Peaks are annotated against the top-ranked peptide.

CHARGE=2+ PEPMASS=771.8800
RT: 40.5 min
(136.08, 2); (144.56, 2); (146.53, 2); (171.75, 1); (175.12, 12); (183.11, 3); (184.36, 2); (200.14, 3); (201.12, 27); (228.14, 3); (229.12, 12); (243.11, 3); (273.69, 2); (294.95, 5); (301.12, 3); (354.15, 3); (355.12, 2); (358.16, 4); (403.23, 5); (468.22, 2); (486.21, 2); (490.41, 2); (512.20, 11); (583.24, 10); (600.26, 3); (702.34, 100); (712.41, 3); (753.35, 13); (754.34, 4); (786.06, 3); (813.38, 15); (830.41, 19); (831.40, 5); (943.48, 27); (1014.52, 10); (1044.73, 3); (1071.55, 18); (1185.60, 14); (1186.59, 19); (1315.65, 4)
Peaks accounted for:
175.12 y1 +R
403.23 y3 +LD
702.34 y6 +PSD
830.41 y7 +Q
943.48 y8 +L
1014.52 y9 +A
1071.55 y10 +G
1185.60 y11 +N
229.12 b2 +N(deam)L
358.16 b3 +E
600.26 b6 +NGA
813.38 y7-NH3
512.20 b5-NH3
583.24 b6-NH3
201.12 a2
243.11 internal NGA
301.12 internal ENG
Ranked matches:
1) N(deam)LENGALQPSDLDR: 95%
Calculated mass: 1541.7322 Da; Precursor error: +8.6 ppm; Share of listed intensity explained: 76%; Bonds covered: 9 of 13; Organism: Homo sapiens; Measured neutral mass: 1541.745 Da; Order taken from the database: N1-L2, P9-D11, L12-D13

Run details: The analysed material came from Homo sapiens. Digestion of the proteins employed trypsin. Fragmentation | HCD.